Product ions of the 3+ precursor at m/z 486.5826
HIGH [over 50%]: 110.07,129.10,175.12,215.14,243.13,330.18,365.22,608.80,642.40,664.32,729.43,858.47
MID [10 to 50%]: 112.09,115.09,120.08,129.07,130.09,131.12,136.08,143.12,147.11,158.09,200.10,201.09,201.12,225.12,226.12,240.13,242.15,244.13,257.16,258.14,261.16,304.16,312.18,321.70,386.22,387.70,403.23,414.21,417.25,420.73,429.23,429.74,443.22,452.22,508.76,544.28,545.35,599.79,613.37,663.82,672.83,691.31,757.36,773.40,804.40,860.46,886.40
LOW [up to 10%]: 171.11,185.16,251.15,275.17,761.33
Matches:
1. LQEALEDERQAR (99%)
Elemental formula: C59H100N20O23; Monoisotopic mass: 1456.7270 Da; Mass error: -0.7 ppm; Matched intensity: 31%; Bond coverage: 8 of 11; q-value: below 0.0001; Protein: Switch-associated protein 70 (Swap70, Q6A028); Location: 429-440; Taxon: Mus musculus; Residues the ladder does not order: E8-A11
Identified fragments:
* 112.09 = R-NH3 immonium
* 158.09 = y1-NH3
* 175.12 = y1
* 225.12 = b2-NH3
* 242.15 = b2
* 330.18 = y5++
* 387.70 = y6++
* 414.21 = internal ERQ
* 452.22 = y7++
* 508.76 = y8++
* 544.28 = y9++
* 599.79 = y10-H2O++
* 608.80 = y10++
* 663.82 = y11-H2O++
* 664.32 = y11-NH3++
* 672.83 = y11++
* 757.36 = y6-NH3
* 886.40 = y7-NH3

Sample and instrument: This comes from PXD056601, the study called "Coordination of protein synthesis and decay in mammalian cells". Species of origin: Mus musculus. Digest: trypsin. Instrument: Orbitrap Exploris 480 (fragmentation by HCD).